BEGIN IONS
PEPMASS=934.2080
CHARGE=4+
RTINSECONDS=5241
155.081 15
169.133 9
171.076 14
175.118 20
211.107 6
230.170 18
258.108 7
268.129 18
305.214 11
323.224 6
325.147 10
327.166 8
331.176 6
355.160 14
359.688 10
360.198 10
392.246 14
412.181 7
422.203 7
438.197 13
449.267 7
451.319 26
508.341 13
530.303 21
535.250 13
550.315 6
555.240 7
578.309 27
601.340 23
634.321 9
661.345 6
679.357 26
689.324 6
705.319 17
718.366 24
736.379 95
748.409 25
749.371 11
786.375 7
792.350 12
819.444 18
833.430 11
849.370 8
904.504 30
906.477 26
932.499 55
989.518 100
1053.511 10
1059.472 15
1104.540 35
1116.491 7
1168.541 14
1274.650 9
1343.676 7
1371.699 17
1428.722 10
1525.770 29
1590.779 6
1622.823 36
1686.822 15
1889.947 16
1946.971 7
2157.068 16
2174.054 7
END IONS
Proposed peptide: (tmtpro)-SGETGPVGP(ox)PGSP(ox)GPPGP(ox)P(ox)GPPGPGIDM(ox)SAFAGLGQR, probability 0.10; alternatively (tmtpro)-SGETGPVGP(ox)PGSP(ox)GPP(ox)GP(ox)PGPPGPGIDM(ox)SAFAGLGQR, probability 0.10; alternatively (tmtpro)-SGETGPVGPP(ox)GSP(ox)GP(ox)PGP(ox)PGPPGPGIDM(ox)SAFAGLGQR, probability 0.10; alternatively (tmtpro)-SGETGPVGP(ox)PGSP(ox)GP(ox)PGPP(ox)GPPGPGIDM(ox)SAFAGLGQR, probability 0.10
The site of the modification is ambiguous.
Precursor neutral mass: 3732.803 Da
Ions assigned, taking the likeliest candidate:
mz,ion
155.081,internal GP
171.076,internal GP(ox)
175.118,y1
211.107,internal P(ox)P
258.108,internal GSP(ox)
268.129,internal GP(ox)P
305.214,tag ion
325.147,internal GP(ox)PG
355.160,internal P(ox)PGS
360.198,y3
392.246,b1
412.181,internal PGSP(ox)G
422.203,internal P(ox)GPPG
438.197,internal PGP(ox)P(ox)G
449.267,b2
530.303,y5
535.250,internal P(ox)GPPGP(ox)
550.315,a3
578.309,b3
601.340,y6
661.345,b4-H2O
679.357,b4
736.379,b5
748.409,y7
819.444,y8
833.430,b6
904.504,a7
906.477,y9
932.499,b7
989.518,b8
1053.511,y10
1104.540,y11-CH4SO
1168.541,y11
1274.650,y13-CH4SO
1343.676,b12
1371.699,y14-CH4SO
1428.722,y15-CH4SO
1525.770,y16-CH4SO
1622.823,y17-CH4SO
1686.822,y17
2157.068,y23-CH4SO

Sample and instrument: Taxonomy: Mus musculus. Experimental condition: material: chondrocytes; extract: total protein (unenriched); fraction: 09. For digestion, trypsin was used. The data come from Orbitrap Fusion Lumos.